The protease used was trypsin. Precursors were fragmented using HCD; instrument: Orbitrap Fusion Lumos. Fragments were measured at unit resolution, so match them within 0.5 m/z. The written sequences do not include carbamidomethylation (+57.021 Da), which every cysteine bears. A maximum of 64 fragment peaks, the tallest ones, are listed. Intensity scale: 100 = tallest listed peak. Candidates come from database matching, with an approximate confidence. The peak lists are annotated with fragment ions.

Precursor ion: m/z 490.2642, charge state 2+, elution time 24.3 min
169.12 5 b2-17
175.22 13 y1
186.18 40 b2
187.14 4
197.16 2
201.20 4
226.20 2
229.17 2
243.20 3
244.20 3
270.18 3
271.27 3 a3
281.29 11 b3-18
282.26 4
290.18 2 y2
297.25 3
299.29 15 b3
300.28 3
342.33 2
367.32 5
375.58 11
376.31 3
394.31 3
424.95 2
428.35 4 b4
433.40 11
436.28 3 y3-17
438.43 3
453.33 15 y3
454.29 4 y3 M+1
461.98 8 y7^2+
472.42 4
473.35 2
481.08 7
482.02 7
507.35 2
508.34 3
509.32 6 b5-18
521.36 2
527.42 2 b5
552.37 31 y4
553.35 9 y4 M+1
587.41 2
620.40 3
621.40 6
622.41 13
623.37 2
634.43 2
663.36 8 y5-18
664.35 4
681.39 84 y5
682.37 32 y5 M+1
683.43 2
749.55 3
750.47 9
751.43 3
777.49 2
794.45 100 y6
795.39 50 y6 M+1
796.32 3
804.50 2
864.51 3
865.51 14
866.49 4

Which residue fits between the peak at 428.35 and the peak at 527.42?
The gap equals 99.07 and corresponds to valine (V), which has a residue mass of 99.07.

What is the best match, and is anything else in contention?
GKIEVYDR (prob. 0.99)